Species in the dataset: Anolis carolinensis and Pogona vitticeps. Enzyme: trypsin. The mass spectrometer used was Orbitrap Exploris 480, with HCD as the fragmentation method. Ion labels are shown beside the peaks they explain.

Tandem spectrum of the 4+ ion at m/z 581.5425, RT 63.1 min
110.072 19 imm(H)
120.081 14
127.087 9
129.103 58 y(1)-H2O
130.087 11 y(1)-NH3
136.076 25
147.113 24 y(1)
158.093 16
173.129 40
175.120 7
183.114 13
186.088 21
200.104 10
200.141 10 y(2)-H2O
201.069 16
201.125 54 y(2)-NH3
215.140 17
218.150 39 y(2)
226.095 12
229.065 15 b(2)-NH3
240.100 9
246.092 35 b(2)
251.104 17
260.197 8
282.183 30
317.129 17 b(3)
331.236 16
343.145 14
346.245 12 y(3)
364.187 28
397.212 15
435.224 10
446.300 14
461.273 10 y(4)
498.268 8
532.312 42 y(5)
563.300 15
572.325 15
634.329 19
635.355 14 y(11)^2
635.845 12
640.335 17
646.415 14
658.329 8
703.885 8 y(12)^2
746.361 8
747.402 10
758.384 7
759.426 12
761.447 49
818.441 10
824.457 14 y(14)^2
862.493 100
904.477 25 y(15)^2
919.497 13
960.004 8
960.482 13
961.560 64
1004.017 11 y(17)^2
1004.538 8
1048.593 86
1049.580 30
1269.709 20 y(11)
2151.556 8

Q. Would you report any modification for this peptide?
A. Yes, this peptide has carbamidomethylation on C6.

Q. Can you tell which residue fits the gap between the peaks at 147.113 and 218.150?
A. Gap: 71.037 | Match: alanine (A) | Residue mass: 71.037

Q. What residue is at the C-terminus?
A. Lysine, K.

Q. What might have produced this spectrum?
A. {"MNAAQC(cam)LQHPWLNNLADKAK": "confident, 99%"}
Probable second peptide in the scan: ISVTDTVSVLK, 2+, precursor 581.34. Ions: 260.197 (y(2)), 446.300 (y(4)), 646.415 (y(6)), 761.447 (y(7)), 862.493 (y(8)), 961.560 (y(9)), 1048.593 (y(10))